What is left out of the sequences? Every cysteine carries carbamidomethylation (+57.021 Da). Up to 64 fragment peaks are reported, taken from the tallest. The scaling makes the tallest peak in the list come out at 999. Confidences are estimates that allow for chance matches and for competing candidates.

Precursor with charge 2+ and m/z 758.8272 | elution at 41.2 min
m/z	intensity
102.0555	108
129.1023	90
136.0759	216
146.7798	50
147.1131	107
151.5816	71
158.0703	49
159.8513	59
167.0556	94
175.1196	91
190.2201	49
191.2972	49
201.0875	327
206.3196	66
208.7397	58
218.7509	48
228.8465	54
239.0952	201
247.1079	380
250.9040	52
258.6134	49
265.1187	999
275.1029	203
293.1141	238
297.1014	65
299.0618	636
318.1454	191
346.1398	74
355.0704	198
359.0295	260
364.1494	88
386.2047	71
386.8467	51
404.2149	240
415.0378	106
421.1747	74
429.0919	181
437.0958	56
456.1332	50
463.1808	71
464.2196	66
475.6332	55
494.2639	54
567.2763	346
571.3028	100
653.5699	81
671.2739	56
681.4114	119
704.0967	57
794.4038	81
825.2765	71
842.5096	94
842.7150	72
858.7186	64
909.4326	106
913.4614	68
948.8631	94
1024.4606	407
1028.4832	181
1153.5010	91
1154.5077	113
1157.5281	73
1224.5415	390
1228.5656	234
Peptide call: EYAEDDNIYQQ[Deamidated]K, 0.60; else EYAEDDNIYQ[Deamidated]QK, 0.40
These differ only in where the modification sits.
Source protein: Ubiquitin thioesterase OTUB1 (OTUB1, Q96FW1) | Position in protein: 60-71 | Measured neutral mass: 1515.640 Da
Peak identities for the leading candidate:
102.0555	108	a1
129.1023	90	y1-H2O
136.0759	216	imm. Y
146.7798	50	?
147.1131	107	y1
151.5816	71	?
158.0703	49	?
159.8513	59	?
167.0556	94	?
175.1196	91	?
190.2201	49	?
191.2972	49	?
201.0875	327	int(AE)
206.3196	66	?
208.7397	58	?
218.7509	48	?
228.8465	54	?
239.0952	201	?
247.1079	380	?
250.9040	52	?
258.6134	49	?
265.1187	999	a2
275.1029	203	b2-H2O
293.1141	238	b2
297.1014	65	?
299.0618	636	?
318.1454	191	?
346.1398	74	b3-H2O
355.0704	198	?
359.0295	260	?
364.1494	88	b3
386.2047	71	y3-H2O
386.8467	51	?
404.2149	240	y3
415.0378	106	?
421.1747	74	int(YQQ[Deamidated])
429.0919	181	?
437.0958	56	?
456.1332	50	?
463.1808	71	?
464.2196	66	?
475.6332	55	?
494.2639	54	?
567.2763	346	y4
571.3028	100	?
653.5699	81	?
671.2739	56	?
681.4114	119	?
704.0967	57	?
794.4038	81	y6
825.2765	71	?
842.5096	94	?
842.7150	72	?
858.7186	64	?
909.4326	106	y7
913.4614	68	?
948.8631	94	?
1024.4606	407	y8
1028.4832	181	?
1153.5010	91	y9
1154.5077	113	y9 isotope
1157.5281	73	?
1224.5415	390	y10
1228.5656	234	?

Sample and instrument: Organism of origin: Homo sapiens. The sample: strain: SH-SY5Y; material: cells; genotype: tetracycline-inducible TrkA expression, induced; treatment: NGF, unstimulated control (SILAC mix); method: Q Exactive, triple SILAC labelling; extract: TrkA interactome pull-down; silac time points: 0, 5, 10 min. Digestion enzyme: trypsin. Fragmentation method: HCD.